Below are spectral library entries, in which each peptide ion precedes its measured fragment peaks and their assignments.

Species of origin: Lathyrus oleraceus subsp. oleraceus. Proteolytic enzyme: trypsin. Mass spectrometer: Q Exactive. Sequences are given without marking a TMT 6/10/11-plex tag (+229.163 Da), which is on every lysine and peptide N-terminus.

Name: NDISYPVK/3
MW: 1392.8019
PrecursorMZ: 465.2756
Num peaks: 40
112.08 4
119.05 6
136.08 75 immonium Y
169.13 16 int(PV-CO)
173.15 3
175.11 3
175.12 2
197.13 2 int(PV)
223.11 2
230.17 30 cleaved tag
248.18 2
253.25 53
255.25 39
257.26 24
259.27 14
272.67 3
316.22 2 a1
329.24 5
344.21 13 b1
376.28 67 y1
387.25 5
442.32 8
458.24 3
459.24 100 b2
473.33 4
475.34 47 y2
485.33 2
508.26 4
523.27 2
544.33 7 a3
572.33 28 b3
572.40 52 y3
615.37 3
629.35 3
631.36 11 a4
641.35 37 b4-H2O
655.30 3
659.36 27 b4
794.42 6
886.58 2
Confidence: high, 99%

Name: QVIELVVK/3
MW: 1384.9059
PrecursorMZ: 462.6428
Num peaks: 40
171.15 4
173.15 3
185.16 4 int(VI-CO)
188.16 1
197.13 1
206.64 1
213.16 1 int(VI)
215.14 2 int(IE-CO)
230.17 25 cleaved tag
243.13 2 int(IE)
247.20 2
248.18 1
253.24 36
255.26 36
257.27 26
259.27 14
315.26 2
330.23 10 a1
331.25 2
343.25 3
358.23 55 b1
375.27 1
376.28 62 y1
429.30 16 a2
457.30 76 b2
475.34 80 y2
513.36 1
542.39 9 a3
569.40 1
570.38 45 b3
574.41 19 y3
655.43 1
671.43 15 a4
687.50 5 y4
698.42 2
699.42 100 b4
766.50 2
784.51 4 a5
812.51 15 b5
947.67 2
Confidence: high, 99%

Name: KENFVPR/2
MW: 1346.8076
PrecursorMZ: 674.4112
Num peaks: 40
112.09 6 immonium R-NH3
115.09 4
156.12 4
173.15 4
175.12 10 y1
230.17 20 cleaved tag
253.25 93
255.15 10 y2-NH3
255.25 59
257.26 39
259.27 23
272.17 14 y2
309.24 5
401.49 3
401.76 3
415.26 3
538.83 8 b5(2+)
587.43 5 b1
632.35 7 y5
665.90 5 precursor-NH3(2+)
716.47 4 b2
794.47 6
822.46 7
830.51 50 b3
894.54 5
920.52 4
921.54 13
949.59 84 a4
974.52 4
977.59 58 b4
979.27 4
1048.65 40 a5
1076.65 6 b5
1118.65 8
1173.67 5
1175.67 19
1190.69 18
1192.70 54
1259.91 5
1347.81 100 precursor
Confidence: high, 99%

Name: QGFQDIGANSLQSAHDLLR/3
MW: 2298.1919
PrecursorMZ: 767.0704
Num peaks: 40
110.07 10 immonium H
120.08 8 immonium F
175.12 15 y1
201.12 5 int(SL)
202.08 5 int(NS)
230.17 34 cleaved tag
244.09 5 int(QD)
253.09 6 int(HD)
253.25 44
255.25 40
257.26 34
259.27 29
287.19 5
358.23 14 b1
376.28 8
401.29 19 y3
411.16 5 int(SAHD)
415.25 19 b2
516.31 10 y4
522.19 6
529.32 6
534.32 13 a3
562.32 24 b3
653.37 12 y5
658.36 5
690.38 18 b4
724.41 7 y6
759.41 4
788.37 5 b5-NH3
805.40 100 b5
811.44 21 y7
918.49 11 b6
922.47 12 y8-NH3
939.50 17 y8
975.51 19 b7
1046.54 5 b8
1052.58 5 y9
1064.52 7
1139.62 5 y10
1474.85 7
Confidence: high, 99%

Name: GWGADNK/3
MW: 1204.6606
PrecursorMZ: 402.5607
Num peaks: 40
141.07 3
173.15 4
185.06 6
186.15 5
187.07 3 int(AD)
188.16 3
229.14 3
229.17 3
230.17 84 cleaved tag
253.25 69
255.25 53
257.26 31
259.20 10 a1
259.26 17
287.19 38 b1
313.24 26
330.27 3
344.21 3
357.24 4
373.24 7
376.28 41 y1
385.28 11
386.26 4
431.28 7
445.28 38 a2
473.27 33 b2
473.30 4 y2-NH3
482.29 5
486.30 4
490.32 24 y2
501.29 3
502.30 15 a3
529.29 3
530.29 100 b3
570.31 6
573.33 18 a4
588.32 10 y3-NH3
601.33 14 b4
605.35 13 y3
716.36 9 b5
Confidence: high, 99%